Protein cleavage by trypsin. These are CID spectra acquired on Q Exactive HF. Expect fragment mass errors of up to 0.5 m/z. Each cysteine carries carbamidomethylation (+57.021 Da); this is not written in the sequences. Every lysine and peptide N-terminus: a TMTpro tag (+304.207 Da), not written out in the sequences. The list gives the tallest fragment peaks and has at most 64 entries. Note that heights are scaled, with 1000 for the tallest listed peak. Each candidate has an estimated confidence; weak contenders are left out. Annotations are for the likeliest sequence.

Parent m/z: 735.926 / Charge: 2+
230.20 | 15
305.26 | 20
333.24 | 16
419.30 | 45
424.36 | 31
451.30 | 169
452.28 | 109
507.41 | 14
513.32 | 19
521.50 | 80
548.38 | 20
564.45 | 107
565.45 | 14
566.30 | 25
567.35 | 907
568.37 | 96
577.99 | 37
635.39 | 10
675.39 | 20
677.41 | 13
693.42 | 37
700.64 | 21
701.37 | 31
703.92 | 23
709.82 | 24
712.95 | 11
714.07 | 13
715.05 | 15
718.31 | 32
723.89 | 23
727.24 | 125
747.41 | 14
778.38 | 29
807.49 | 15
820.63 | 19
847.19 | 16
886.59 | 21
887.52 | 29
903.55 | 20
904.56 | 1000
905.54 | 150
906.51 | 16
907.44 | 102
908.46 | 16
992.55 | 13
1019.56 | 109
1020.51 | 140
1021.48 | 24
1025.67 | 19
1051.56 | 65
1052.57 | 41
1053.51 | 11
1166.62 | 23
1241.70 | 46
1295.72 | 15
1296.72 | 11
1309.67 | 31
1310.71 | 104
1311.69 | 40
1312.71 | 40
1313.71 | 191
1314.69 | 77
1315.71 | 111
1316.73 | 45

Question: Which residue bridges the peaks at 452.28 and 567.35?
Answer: Here the gap is 115.07, a match for aspartate (D) with its residue mass of 115.03.

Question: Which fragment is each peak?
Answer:
451.30,y1
564.45,y2
693.42,y3
904.56,y5
1019.56,y6
452.28,b1
567.35,b2
778.38,b4
907.44,b5
1020.51,b6
675.39,y3-H2O
886.59,y5-H2O
887.52,y5-NH3
424.36,a1
727.24,parent-H2O++
565.45,y2 isotope
568.37,b2 isotope
905.54,y5 isotope
908.46,b5 isotope
1021.48,b6 isotope

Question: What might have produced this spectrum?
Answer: FDPNEIK [secure]

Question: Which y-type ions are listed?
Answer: y1, y2, y3, y5 and y6.

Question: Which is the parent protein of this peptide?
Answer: Large ribosomal subunit protein uL11 (RPL12, P30050), residues 5 to 11.

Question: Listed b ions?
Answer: b1, b2, b4, b5 and b6.

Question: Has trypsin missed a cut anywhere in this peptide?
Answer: None were missed.